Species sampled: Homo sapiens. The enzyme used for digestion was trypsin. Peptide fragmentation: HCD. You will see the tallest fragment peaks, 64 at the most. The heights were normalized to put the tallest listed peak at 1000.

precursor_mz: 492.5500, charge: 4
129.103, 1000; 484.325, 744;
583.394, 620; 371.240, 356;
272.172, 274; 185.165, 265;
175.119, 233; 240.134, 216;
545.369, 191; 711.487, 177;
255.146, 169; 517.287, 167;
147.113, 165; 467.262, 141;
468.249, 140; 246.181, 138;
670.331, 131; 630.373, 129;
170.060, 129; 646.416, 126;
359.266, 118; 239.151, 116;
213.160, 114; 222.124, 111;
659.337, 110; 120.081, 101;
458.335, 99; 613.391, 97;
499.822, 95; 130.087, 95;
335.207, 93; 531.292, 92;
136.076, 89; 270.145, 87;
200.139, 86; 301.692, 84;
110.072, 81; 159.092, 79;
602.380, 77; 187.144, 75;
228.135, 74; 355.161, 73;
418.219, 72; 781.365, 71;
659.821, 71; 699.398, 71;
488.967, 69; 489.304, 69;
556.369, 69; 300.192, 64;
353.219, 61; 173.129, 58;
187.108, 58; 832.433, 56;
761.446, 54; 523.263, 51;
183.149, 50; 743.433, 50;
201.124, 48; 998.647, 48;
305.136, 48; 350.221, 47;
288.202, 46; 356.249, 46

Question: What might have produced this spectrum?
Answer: {"QKIDEKNLSSIKVIVPR": 0.90}

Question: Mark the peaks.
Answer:
175.119	y1
272.172	y2
371.240	y3
484.325	y4
583.394	y5
711.487	y6
356.249	y6++
499.822	y9++
556.369	y10++
613.391	y11++
255.146	y2-NH3
239.151	b2-H2O
240.134	b2-NH3
120.081	b2-H2O++
353.219	b3-NH3
467.262	b4-H2O
468.249	b4-NH3
173.129	int LS-CO
185.165	int VI-CO
200.139	int NL-CO
201.124	int LS
213.160	int VI
228.135	int NL

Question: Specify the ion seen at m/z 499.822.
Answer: m/z 499.822 corresponds to y9++, i.e. the last 9 residues (SSIKVIVPR), charge 2+.

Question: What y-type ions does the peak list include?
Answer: y1, y2, y3, y4, y5, y6, y9, y10 and y11.

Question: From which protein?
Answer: Purine nucleoside phosphorylase LACC1 (LACC1, Q8IV20), residues 93 to 109.

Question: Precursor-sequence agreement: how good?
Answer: Compared with the calculated m/z (492.5467), the error amounts to +6.8 ppm.